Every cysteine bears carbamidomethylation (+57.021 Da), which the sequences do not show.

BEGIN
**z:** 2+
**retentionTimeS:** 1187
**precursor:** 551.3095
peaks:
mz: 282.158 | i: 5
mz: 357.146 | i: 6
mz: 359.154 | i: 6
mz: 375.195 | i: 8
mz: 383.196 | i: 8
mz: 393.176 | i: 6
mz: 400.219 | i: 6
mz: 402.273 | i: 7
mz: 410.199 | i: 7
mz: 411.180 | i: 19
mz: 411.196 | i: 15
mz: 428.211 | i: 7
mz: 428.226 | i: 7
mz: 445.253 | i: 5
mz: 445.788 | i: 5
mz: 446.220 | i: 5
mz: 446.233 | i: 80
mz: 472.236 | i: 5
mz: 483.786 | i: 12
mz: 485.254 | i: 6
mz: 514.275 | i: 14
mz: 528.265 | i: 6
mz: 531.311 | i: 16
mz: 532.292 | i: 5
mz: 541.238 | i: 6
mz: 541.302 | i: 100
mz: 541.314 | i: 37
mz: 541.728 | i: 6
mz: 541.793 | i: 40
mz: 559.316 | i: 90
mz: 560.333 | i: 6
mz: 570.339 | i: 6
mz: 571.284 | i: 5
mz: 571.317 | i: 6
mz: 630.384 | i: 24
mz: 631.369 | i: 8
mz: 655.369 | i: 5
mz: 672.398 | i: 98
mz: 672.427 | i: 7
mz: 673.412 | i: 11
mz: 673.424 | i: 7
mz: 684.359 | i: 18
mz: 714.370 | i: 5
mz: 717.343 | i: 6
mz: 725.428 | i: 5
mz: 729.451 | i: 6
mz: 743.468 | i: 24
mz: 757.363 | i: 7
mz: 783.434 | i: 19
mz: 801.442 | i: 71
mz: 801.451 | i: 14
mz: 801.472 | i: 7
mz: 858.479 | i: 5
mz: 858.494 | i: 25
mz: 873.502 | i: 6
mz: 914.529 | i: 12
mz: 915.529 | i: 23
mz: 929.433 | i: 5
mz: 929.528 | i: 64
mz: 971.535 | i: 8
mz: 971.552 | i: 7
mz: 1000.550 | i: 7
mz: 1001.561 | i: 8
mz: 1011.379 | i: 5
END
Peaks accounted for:
929.528: y9+
858.494: y8+
630.384: y6+
743.468: y7+
531.311: y5+
1001.561: y10+ isotope
402.273: y4+
757.363: b8+
1000.550: y10+
359.154: b4+
571.317: b6+
472.236: b5+
Interpretation: TAADLVEGVVK [confident]
Modifications: none
Molecular formula: C48H84N12O17
Monoisotopic mass: 1100.6077 Da
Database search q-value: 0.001
Protein: Tyrosine--tRNA ligase (tyrS, Q9A756)
Residues: 395-405
Observed mass: 1100.604 Da
Order not fixed by the main ion series: V9-K11

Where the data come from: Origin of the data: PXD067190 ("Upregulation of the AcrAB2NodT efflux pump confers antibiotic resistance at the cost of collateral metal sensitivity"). This sample is of Caulobacter vibrioides origin. The study asks what physiological cost comes from constitutive upregulation of the AcrAB2NodT efflux pump in a Caulobacter vibrioides tipR deletion mutant, which is sensitive to copper and other transition metals. Whole-cell proteomes of exponential-phase cultures, treated with copper for one hour, were analysed by LC-MS/MS. Digestion of the proteins employed trypsin. The instrument was timsTOF Pro.